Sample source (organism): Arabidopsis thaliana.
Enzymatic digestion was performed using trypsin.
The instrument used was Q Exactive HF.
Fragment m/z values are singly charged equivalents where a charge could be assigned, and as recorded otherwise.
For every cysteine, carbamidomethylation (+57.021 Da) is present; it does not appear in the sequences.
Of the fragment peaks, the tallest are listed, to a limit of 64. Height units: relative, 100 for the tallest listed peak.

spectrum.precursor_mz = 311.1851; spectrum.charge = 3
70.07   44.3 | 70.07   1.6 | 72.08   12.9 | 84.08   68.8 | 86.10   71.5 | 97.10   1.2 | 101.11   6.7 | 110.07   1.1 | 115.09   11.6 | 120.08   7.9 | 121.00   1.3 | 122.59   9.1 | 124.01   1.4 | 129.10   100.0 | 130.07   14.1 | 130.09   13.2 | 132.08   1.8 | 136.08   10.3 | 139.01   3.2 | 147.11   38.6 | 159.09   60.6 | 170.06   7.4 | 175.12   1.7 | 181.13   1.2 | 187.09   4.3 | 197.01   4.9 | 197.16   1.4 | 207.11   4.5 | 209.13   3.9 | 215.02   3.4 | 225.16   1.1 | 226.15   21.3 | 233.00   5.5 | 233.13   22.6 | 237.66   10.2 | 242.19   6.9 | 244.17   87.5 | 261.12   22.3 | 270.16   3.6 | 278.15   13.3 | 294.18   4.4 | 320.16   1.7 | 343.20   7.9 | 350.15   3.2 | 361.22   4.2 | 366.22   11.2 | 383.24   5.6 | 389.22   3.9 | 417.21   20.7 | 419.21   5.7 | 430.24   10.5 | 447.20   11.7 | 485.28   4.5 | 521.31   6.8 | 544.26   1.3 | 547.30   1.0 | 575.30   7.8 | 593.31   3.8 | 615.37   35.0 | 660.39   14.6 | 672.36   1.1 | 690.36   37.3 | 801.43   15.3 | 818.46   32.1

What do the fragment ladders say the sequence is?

The precursor at m/z 311.1851 with charge 3+ has a neutral mass of 930.533 Da.

The y-ion series, read from the C-terminus, with a start of 19.018 (water plus a proton):
y1 147.11: +128.09 = K
y2 244.17: +97.06 = P
y3 430.24: +186.07 = W
y4 593.31: +163.07 = Y
y5 690.36: +97.05 = P
y6 818.46: +128.10 = K
Intact peptide (MH+) less the final y ion: 113.08 = L/I

The peptide matched here is LKPYWPK; its mass is calculated as 930.533 Da. The mass differences alone cannot distinguish L from I.

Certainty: confident, 99%
Annotated peaks:
70.07  immonium P
84.08  immonium K-NH3
86.10  immonium L/I
101.11  immonium K
122.59  y2^2
129.10  y1-H2O
130.09  y1-NH3
136.08  immonium Y
147.11  y1
159.09  immonium W
207.11  y3-NH3^2
225.16  b2-NH3
226.15  y2-H2O
233.13  int. PY-CO
242.19  b2
244.17  y2
261.12  int. PY
350.15  int. YW
389.22  int. KPY
430.24  y3
447.20  int. PYW
485.28  b4-NH3
544.26  int. PYWP
575.30  y4-H2O
593.31  y4
690.36  y5
801.43  y6-NH3
818.46  y6